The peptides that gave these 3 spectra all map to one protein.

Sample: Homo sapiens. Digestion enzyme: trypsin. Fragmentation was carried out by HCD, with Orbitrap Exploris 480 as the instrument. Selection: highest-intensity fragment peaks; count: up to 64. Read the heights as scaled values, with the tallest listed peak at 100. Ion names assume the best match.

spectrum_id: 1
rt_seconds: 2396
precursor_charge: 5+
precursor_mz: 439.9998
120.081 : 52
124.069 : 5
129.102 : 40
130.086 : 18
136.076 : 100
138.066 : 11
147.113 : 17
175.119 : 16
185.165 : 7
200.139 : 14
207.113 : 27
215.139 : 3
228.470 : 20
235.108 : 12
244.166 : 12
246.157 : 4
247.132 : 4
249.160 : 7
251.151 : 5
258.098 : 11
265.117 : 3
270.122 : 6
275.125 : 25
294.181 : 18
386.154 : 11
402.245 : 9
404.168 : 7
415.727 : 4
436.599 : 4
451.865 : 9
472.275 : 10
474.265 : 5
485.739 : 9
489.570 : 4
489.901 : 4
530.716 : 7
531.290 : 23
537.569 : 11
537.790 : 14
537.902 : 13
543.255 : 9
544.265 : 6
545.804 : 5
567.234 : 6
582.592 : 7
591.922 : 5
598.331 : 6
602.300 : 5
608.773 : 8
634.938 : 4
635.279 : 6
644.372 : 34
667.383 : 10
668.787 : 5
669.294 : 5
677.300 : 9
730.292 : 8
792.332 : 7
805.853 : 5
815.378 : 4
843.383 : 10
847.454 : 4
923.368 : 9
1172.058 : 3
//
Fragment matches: 120.081 F immonium, 129.102 y1-H2O, 130.086 y1-NH3, 136.076 Y immonium, 138.066 b2^2, 147.113 y1, 247.132 a2, 251.151 int LH, 275.125 b2, 294.181 y2, 386.154 b3-H2O, 404.168 b3, 436.599 parent-NH3^5, 451.865 y11^3, 485.739 y8^2, 489.570 y12^3, 489.901 y12^3 13C, 537.569 b13^3, 537.902 b13^3 13C, 543.255 y9^2, 567.234 b4, 591.922 b14^3, 608.773 y10^2, 634.938 b15^3, 668.787 y11-NH3^2, 669.294 y11-NH3^2 13C, 677.300 y11^2, 730.292 b5, 805.853 b13^2, 815.378 y13^2, 843.383 b6
Matches:
- HHEYYLHMDGRGNYEFK: 0.99

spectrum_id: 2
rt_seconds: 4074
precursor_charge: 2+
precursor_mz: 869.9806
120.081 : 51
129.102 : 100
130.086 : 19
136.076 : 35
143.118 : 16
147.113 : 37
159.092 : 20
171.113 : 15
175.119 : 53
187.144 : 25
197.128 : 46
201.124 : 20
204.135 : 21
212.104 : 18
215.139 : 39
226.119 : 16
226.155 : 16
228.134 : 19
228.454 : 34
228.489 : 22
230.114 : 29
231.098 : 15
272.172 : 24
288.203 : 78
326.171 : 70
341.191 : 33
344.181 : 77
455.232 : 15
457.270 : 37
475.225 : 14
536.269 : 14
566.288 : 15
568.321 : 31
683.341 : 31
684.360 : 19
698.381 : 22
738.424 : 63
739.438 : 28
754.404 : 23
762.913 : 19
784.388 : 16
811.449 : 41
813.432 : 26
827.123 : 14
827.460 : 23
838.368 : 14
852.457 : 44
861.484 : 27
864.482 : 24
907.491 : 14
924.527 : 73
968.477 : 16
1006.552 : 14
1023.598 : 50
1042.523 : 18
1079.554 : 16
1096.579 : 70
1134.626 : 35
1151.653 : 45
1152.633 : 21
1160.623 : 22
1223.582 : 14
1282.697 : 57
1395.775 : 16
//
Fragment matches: 129.102 y1-H2O, 130.086 y1-NH3, 147.113 y1, 187.144 a2, 197.128 b2-H2O, 204.135 y2, 215.139 b2, 228.134 int QV, 231.098 int TE, 326.171 b3-H2O, 341.191 y3, 344.181 b3, 455.232 y4, 457.270 b4, 475.225 int TELM, 568.321 y5, 683.341 y6, 698.381 y12^2, 754.404 y13-NH3^2, 762.913 y13^2, 811.449 y7, 813.432 y14^2, 907.491 y8-NH3, 924.527 y8, 1006.552 y9-NH3, 1023.598 y9, 1134.626 y10-NH3, 1151.653 y10, 1282.697 y11, 1395.775 y12
Matches:
- ITELMQVLKDLNHGK: 0.99

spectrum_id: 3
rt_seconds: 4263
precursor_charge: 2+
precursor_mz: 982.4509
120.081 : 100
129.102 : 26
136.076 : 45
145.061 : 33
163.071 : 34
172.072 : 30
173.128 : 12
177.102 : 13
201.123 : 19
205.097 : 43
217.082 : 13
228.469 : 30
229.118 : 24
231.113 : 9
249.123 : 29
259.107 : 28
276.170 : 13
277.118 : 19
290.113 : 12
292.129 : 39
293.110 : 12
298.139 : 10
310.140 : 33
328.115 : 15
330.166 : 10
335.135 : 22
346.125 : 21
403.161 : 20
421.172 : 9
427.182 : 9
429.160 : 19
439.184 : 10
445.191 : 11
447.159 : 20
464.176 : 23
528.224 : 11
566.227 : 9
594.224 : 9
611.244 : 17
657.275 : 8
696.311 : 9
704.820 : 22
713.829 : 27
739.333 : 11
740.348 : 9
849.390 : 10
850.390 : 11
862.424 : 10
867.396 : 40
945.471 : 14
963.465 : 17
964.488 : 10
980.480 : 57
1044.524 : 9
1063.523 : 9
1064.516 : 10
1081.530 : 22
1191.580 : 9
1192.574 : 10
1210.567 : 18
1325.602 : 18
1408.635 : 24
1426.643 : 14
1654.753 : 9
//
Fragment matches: 120.081 F immonium, 136.076 Y immonium, 145.061 y2-H2O, 163.071 y2, 172.072 b2, 173.128 int TV-CO, 177.102 int FG-CO, 201.123 int TV, 205.097 int FG, 217.082 int DT, 229.118 int VE, 249.123 int EF-CO, 259.107 int EF-H2O, 276.170 int FK, 277.118 int EF, 292.129 y3-H2O, 310.140 y3, 328.115 int TED-H2O, 330.166 int TVE, 335.135 b3, 346.125 int TED, 421.172 y4-H2O, 439.184 y4, 445.191 int EDTV, 464.176 b4, 594.224 b5-NH3, 611.244 b5, 704.820 b12-H2O^2, 713.829 b12^2, 739.333 b6, 849.390 b7-H2O, 850.390 b7-H2O 13C, 867.396 b7, 963.465 b8-NH3, 980.480 b8, 1063.523 b9-H2O, 1081.530 b9, 1210.567 b10, 1325.602 b11, 1408.635 b12-H2O, 1426.643 b12, 1654.753 b14
Matches:
- GNYEFKQITEDTVEFGS: 0.99

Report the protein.
ATP-binding cassette sub-family D member 3 (ABCD3, P28288).

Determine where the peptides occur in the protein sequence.
ITELMQVLKDLNHGK (391-405), HHEYYLHMDGRGNYEFK (632-648), GNYEFKQITEDTVEFGS (643-659).

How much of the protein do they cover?
7%, that is 43 of 659 residues.